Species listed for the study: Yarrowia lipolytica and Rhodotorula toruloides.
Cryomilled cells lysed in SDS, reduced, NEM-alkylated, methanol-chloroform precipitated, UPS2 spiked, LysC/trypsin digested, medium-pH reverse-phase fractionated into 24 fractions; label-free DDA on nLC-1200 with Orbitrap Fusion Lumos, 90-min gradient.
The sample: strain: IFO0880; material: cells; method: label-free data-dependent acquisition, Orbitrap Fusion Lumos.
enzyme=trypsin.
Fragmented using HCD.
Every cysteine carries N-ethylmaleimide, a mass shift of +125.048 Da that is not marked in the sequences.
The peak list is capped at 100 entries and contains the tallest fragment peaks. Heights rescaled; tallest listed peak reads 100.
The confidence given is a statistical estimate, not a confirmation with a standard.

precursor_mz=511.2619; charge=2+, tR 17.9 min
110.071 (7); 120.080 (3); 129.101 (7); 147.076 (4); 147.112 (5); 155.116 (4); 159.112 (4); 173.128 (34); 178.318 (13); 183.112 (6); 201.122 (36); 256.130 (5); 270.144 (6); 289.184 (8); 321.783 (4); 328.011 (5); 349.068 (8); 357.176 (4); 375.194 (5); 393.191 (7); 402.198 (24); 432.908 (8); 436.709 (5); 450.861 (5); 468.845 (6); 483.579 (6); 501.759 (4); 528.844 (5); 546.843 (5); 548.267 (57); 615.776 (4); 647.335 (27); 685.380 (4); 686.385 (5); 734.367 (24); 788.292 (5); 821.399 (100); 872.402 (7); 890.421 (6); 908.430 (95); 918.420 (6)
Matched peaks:
m/z 147.112: y1 +K
m/z 289.184: y3 +AA
m/z 548.267: y6 +GSD
m/z 647.335: y7 +V
m/z 734.367: y8 +S
m/z 821.399: y9 +S
m/z 908.430: y10 +S
m/z 201.122: b2 +IS
m/z 129.101: y1-H2O
m/z 402.198: y9-H2O(2+)
m/z 890.421: y10-H2O
m/z 183.112: b2-H2O
m/z 270.144: b3-H2O
m/z 357.176: b4-H2O
m/z 173.128: a2
Rank 1: ISSSVGSDAAK (confidence 0.99)
Chemical formula: C41H72N12O18
Monoisotopic mass: 1020.5088 Da
Mass error: +0.5 ppm
Matched intensity: 75%